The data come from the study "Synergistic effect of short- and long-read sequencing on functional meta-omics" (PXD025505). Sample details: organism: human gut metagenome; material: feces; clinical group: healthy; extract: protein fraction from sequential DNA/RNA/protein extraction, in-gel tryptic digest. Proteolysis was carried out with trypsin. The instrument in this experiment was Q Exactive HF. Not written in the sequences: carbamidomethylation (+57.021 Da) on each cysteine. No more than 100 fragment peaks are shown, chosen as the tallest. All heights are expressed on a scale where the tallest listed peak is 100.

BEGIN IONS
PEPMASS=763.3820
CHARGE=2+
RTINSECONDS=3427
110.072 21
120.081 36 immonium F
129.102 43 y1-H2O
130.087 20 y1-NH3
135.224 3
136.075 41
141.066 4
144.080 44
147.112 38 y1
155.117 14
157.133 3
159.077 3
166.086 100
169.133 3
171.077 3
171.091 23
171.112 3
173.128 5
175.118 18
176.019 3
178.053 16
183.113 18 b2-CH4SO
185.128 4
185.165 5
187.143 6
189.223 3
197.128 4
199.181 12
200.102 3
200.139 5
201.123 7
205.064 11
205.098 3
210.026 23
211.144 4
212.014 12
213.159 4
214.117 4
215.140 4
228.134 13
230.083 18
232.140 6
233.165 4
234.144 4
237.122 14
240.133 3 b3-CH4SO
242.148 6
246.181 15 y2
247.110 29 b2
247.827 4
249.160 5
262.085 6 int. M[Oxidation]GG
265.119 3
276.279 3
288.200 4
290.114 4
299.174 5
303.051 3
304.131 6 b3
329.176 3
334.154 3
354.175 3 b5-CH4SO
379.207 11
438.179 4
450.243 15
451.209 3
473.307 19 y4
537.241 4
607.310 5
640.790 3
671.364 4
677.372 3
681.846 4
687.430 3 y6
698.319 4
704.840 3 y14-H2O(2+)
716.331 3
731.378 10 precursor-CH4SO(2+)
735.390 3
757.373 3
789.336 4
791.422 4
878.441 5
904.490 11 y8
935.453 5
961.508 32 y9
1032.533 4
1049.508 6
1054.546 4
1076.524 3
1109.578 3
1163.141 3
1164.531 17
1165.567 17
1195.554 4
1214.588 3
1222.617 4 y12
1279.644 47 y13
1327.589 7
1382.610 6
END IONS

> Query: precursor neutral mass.
Using (m/z − 1.00728) × 2, the mass is 1524.749 Da.

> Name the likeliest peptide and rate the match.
{"VM[Oxidation]GGGFGGCTINLVK": "99%"}

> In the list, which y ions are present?
y1, y2, y4, y6, y8, y9, y12 and y13.

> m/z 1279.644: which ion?
m/z 1279.644 = y13; the last 13 residues (GGGFGGCTINLVK), charge 1+.

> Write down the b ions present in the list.
b2 and b3.